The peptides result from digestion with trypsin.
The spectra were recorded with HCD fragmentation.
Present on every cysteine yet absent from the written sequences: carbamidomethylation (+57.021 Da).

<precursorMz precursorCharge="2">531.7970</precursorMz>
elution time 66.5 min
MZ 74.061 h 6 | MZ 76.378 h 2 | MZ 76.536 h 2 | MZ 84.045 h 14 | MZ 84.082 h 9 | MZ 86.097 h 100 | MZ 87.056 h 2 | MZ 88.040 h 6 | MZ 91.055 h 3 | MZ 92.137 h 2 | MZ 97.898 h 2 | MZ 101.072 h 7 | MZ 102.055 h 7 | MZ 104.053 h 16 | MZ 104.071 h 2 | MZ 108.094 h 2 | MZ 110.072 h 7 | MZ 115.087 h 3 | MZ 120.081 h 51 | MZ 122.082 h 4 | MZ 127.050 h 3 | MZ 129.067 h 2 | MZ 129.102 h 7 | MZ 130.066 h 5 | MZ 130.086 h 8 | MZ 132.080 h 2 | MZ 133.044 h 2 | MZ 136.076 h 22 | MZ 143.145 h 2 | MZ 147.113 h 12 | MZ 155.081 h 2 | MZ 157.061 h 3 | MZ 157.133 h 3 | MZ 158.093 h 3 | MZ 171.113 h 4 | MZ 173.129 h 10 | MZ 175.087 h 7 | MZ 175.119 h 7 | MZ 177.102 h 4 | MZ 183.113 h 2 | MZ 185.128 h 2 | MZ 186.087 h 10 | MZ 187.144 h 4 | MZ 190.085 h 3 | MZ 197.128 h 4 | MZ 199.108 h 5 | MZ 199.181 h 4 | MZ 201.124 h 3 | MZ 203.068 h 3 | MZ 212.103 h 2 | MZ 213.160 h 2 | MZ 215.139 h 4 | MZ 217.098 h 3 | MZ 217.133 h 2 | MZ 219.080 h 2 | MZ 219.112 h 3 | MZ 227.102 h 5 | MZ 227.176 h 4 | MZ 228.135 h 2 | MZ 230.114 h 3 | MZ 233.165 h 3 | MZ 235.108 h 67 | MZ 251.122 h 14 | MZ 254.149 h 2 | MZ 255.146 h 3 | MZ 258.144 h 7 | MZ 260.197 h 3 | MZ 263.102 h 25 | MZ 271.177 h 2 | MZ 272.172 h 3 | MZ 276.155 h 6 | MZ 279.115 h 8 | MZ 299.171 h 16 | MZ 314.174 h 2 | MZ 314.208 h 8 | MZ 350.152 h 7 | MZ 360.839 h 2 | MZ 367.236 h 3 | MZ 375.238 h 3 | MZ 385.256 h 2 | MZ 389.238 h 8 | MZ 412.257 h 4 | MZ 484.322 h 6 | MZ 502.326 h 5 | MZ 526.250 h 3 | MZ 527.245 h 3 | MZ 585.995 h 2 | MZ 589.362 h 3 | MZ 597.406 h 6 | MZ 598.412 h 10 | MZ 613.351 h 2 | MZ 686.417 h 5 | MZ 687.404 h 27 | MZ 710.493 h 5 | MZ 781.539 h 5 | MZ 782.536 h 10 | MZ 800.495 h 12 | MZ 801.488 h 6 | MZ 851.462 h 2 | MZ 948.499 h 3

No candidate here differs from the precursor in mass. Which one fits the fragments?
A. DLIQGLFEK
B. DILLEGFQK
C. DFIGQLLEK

Answer: C
Matched b and y ions by option: 2 for A, 1 for B and 7 for C.

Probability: 99%
Matched peaks:
86.097	imm. L/I
235.108	a2+
120.081	imm. F
687.404	y6+
263.102	b2+
299.171	IGQ internal
84.045	imm. E-H2O
147.113	y1+
800.495	y7+
186.087	GQ internal
84.082	imm. K-NH3
389.238	y3+
130.086	y1-NH3+
129.102	y1-H2O+
102.055	imm. E
101.072	imm. Q
258.144	y2-H2O+
88.040	a1+
276.155	y2+
502.326	y4+
171.113	IG internal
412.257	IGQL internal
227.176	LL internal
199.181	LL-CO internal
158.093	GQ-CO internal
613.351	y5-NH3+
Probable co-eluting peptide: MFAILVLPR, 2+, precursor 530.33. Ions: y1+ 175.119, y2+ 272.172, b2+ 279.115, b3+ 350.152, y3+ 385.256, y4+ 484.322, y5+ 597.406, y6+ 710.493